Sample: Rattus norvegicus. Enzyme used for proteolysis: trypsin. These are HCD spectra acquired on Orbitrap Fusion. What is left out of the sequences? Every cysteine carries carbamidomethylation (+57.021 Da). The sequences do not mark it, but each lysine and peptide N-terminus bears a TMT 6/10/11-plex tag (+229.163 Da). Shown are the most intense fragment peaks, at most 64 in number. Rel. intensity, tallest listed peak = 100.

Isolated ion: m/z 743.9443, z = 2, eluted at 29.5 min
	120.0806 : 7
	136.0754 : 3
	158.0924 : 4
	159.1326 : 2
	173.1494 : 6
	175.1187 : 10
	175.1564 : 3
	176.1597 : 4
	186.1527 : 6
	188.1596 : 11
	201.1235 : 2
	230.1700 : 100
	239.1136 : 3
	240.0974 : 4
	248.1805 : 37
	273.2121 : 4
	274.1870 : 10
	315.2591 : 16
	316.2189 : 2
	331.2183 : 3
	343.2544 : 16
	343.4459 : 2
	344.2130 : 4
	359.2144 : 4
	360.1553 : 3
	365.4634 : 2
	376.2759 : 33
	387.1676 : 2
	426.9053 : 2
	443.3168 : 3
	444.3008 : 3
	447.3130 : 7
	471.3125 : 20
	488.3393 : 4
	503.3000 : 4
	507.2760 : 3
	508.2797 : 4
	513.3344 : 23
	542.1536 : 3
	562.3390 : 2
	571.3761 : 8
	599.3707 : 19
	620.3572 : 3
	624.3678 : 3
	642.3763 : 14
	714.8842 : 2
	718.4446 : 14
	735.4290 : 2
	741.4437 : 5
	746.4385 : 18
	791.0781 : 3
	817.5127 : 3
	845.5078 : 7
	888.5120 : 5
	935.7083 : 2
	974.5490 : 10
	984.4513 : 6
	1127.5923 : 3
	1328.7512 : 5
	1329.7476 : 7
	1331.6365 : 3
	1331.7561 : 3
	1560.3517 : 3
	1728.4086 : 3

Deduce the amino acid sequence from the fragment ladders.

Since the precursor at m/z 743.9443 has charge 2+, its neutral mass is 1485.874 Da.

Stepping through the y ions from the C-terminus, beginning from water plus a proton (19.018):
y1 376.2759: +357.2581 = K(+229.16)
y2 513.3344: +137.0585 = H
y3 642.3763: +129.0419 = E
y4 741.4437: +99.0674 = V
y5 888.5120: +147.0683 = F
Difference between MH+ and the last y ion: 598.37 = unidentified residues

Starting from a proton (1.007), the b series reads from the N-terminus:
b1 343.2544: +342.2471 = L/I with the terminal +229.16
b2 471.3125: +128.0581 = Q
b3 599.3707: +128.0582 = Q
b4 746.4385: +147.0678 = F
b5 845.5078: +99.0693 = V
b6 974.5490: +129.0412 = E
End of the b ladder to MH+ - H2O: 494.32 = a gap (could be H + K(+229.16), in either order)

Peptide matched to the spectrum: LQQFVEHK, computed mass 1485.871 Da. Telling L from I takes more than these masses.

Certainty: 99%
Annotated peaks: {"y(1)+": 376.28, "y(2)+": 513.33, "y(3)+": 642.38, "y(4)+": 741.44, "y(5)+": 888.51, "b(1)+": 343.25, "b(2)+": 471.31, "b(3)+": 599.37, "b(4)+": 746.44, "b(5)+": 845.51, "b(6)+": 974.55, "y(3)-H2O+": 624.37, "a(1)+": 315.26, "a(2)+": 443.32, "a(3)+": 571.38, "a(4)+": 718.44, "a(5)+": 817.51, "p-NH3++": 735.43, "imm(F)": 120.08, "tag ion": 230.17}